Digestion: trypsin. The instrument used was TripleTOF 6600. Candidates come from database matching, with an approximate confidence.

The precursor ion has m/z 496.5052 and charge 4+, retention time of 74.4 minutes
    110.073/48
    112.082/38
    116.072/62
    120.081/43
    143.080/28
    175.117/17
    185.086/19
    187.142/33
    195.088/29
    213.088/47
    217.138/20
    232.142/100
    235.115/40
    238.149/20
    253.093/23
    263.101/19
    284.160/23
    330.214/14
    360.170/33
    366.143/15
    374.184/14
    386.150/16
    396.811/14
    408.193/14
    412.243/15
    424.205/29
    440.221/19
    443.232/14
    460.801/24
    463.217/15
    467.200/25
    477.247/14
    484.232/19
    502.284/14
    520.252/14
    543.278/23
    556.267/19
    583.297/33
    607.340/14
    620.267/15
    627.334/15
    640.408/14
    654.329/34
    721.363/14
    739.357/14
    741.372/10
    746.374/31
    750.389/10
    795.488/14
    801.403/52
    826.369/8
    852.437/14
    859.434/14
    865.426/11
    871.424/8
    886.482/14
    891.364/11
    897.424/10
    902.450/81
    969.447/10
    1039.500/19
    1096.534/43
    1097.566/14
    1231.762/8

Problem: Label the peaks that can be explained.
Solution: 110.073 (H immonium); 120.081 (F immonium); 175.117 (y(1)); 232.142 (y(2)); 284.160 (b(3)-H2O); 467.200 (y(4)-NH3); 484.232 (y(4)); 520.252 (y(9)++); 583.297 (y(5)); 627.334 (b(6)); 654.329 (y(6)); 750.389 (b(14)++); 801.403 (y(7)); 902.450 (y(8)); 1039.500 (y(9)); 1096.534 (y(10))

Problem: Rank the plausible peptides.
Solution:
- STILPDFIGHTFAVHDGR | firm